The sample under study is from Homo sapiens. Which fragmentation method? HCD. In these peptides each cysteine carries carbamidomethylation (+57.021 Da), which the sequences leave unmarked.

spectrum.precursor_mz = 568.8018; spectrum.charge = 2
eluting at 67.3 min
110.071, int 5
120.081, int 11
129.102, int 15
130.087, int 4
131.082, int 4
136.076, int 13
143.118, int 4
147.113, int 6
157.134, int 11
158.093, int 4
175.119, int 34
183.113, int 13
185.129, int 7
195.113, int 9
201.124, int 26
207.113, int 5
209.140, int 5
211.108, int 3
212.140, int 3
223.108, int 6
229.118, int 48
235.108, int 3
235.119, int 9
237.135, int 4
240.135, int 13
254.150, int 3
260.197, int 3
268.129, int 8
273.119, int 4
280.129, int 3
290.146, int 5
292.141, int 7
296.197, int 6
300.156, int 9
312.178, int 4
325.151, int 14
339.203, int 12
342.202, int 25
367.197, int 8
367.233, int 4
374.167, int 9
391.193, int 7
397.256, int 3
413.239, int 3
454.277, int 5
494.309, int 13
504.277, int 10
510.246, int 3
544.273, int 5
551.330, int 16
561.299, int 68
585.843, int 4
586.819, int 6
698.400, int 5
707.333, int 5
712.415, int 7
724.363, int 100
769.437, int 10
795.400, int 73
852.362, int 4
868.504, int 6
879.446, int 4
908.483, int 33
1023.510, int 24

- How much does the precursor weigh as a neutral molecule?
  1135.589 Da; that is (m/z − 1.00728) times 2.

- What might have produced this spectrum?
  1. LDLAYGLTDR	0.99

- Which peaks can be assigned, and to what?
  136.076 imm. Y, 157.134 internal-LA-CO, 158.093 y1-NH3+, 175.119 y1+, 185.129 internal-LA, 201.124 a2+, 207.113 internal-AY-CO, 211.108 b2-H2O+, 229.118 b2+, 235.108 internal-AY, 273.119 y2-NH3+, 290.146 y2+, 300.156 internal-DLA, 342.202 b3+, 374.167 y3-NH3+, 391.193 y3+, 413.239 b4+, 504.277 y4+, 544.273 y5-NH3+, 561.299 y5+, 707.333 y6-NH3+, 724.363 y6+, 795.400 y7+, 908.483 y8+, 1023.510 y9+